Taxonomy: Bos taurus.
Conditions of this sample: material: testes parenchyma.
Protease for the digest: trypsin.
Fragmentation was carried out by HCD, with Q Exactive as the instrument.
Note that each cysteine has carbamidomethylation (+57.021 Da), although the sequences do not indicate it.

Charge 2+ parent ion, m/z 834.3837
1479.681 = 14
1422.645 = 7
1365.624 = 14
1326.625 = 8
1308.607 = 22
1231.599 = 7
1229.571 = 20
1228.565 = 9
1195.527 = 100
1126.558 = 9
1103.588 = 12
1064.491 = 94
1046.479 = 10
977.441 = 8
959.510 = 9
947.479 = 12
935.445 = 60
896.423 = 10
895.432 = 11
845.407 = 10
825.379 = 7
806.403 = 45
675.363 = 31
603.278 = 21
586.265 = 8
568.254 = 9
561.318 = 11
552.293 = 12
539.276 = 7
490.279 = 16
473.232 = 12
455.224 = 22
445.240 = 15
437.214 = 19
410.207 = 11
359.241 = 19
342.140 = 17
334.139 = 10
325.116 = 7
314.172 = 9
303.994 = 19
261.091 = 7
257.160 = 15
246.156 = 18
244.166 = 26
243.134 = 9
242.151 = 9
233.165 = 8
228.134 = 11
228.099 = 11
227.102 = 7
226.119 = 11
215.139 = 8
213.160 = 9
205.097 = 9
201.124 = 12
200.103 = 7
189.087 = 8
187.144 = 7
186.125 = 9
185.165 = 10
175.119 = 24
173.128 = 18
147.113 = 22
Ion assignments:
175.119: y1
246.156: y2
359.241: y3
490.279: y4
561.318: y5
675.363: y6
806.403: y7
935.445: y8
1064.491: y9
1195.527: y10
1308.607: y11
1365.624: y12
1422.645: y13
1479.681: y14
189.087: b2
473.232: b6
1046.479: y9-H2O
228.099: b3-H2O
342.140: b5-H2O
455.224: b6-H2O
586.265: b7-H2O
445.240: a6
825.379: precursor-H2O^2
228.134: int(GGL)
261.091: int(ME)
Best match: STGGGLMEEMNAMLAR
Match confidence: 0.99
Close rivals: none found
Mods: none
Formula: C66H114N20O24S3
Error: +3.1 ppm
Matched intensity: 58%
Taxon: Bos taurus
Neutral mass: 1666.753 Da
Further peaks fit a co-eluting peptide: IREYFGEFGEIEAIELPM[+15.9949]DPK, 3+, precursor 833.74. Ions: y1 147.113, y2 244.166, y5 603.278, y7 845.407, b7 895.432, b10 1228.565